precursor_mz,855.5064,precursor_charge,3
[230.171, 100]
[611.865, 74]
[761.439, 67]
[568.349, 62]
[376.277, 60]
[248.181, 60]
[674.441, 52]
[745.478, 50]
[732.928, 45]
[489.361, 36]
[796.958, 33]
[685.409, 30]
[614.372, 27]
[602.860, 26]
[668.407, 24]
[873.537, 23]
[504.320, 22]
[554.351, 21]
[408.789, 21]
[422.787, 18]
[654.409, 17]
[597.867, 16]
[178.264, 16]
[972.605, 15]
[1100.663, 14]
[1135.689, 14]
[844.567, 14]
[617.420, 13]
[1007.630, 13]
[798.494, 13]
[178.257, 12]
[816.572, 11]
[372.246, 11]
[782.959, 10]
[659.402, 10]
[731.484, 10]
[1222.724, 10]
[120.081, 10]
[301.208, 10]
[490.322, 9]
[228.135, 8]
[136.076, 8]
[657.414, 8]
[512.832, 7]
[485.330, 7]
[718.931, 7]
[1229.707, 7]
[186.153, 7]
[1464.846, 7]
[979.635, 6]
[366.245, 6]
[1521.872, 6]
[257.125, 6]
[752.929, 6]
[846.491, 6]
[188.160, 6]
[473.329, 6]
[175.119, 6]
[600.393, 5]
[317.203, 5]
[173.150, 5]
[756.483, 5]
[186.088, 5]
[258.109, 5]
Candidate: (tmt)-SK(tmt)GIYQSLEGAVQAGQLK(tmt)
Probability: 99%
Other possibilities: none close
Mods: a TMT 6/10/11-plex tag on the N-terminus, a TMT 6/10/11-plex tag on K2 and a TMT 6/10/11-plex tag on K18; Theoretical neutral mass: 2563.4942 Da; Share of listed intensity explained: 73%; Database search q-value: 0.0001; Neutral mass: 2563.497 Da; Order taken from the database: K2-G3
Fragment matches: imm(Y) 136.076; internal-GQ 186.088; internal-VQ 228.135; tag ion 230.171; internal-QAG 257.125; internal-EGA 258.109; b1 317.203; b3++ 366.245; y1 376.277; b4++ 422.787; y2 489.361; b5++ 504.320; b6++ 568.349; y3-NH3 600.393; b7-H2O++ 602.860; b7++ 611.865; y3 617.420; y4-NH3 657.414; b8-H2O++ 659.402; b8++ 668.407; y4 674.441; b3 731.484; b9++ 732.928; y5 745.478; b10-NH3++ 752.929; b10++ 761.439; b11++ 796.958; a4 816.572; b4 844.567; b12++ 846.491; y6 873.537; y7 972.605; a5 979.635; b5 1007.630; y9 1100.663; b6 1135.689; b7 1222.724; y10 1229.707; b9 1464.846; b10 1521.872

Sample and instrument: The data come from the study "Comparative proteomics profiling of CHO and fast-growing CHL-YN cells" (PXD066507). The sample under study is from Cricetulus griseus. Sample conditions: tmt channels: CHO-K1-IgG cells, CHL-YN-IgG cells, lung tissue (triplicates); fraction: 24. Digestion enzyme: trypsin. The peptide ions were fragmented by HCD; the mass spectrometer was Orbitrap Fusion Lumos.